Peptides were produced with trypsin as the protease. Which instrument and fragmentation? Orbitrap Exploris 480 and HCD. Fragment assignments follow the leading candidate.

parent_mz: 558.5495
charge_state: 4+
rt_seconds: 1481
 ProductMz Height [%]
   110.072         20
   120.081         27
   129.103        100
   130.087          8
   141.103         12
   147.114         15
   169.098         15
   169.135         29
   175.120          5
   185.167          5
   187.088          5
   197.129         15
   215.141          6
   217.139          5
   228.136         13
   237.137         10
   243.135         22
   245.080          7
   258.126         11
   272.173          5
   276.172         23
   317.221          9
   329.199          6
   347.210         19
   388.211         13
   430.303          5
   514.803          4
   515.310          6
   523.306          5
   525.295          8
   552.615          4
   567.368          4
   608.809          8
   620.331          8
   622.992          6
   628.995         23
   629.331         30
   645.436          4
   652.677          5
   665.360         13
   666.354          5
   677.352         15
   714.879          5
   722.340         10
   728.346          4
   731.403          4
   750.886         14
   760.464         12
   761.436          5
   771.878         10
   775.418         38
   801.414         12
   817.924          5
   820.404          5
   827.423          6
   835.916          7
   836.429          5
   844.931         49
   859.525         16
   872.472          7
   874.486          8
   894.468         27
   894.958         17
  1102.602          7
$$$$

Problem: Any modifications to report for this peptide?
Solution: No modifications to list.

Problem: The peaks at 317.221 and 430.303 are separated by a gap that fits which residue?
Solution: The gap is 113.082, which matches leucine or isoleucine (L/I), residue mass 113.084.

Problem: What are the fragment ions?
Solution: 147.114 -> y1; 317.221 -> y3; 430.303 -> y4; 567.368 -> y5; 1102.602 -> y10; 620.331 -> y11(2+); 677.352 -> y13(2+); 750.886 -> y14(2+); 801.414 -> y15(2+); 844.931 -> y16(2+); 894.468 -> y17(2+); 628.995 -> y18(3+); 652.677 -> y19(3+); 276.172 -> b2; 347.210 -> b3; 272.173 -> b5(2+); 731.403 -> b7; 129.103 -> y1-H2O; 130.087 -> y1-NH3; 835.916 -> y16-H2O(2+); 836.429 -> y16-NH3(2+); 329.199 -> b3-H2O; 110.072 -> imm H; 120.081 -> imm F; 629.331 -> y18(3+) isotope

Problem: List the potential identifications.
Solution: FKAPVSTFGGHGYDSLHLAVK (confident)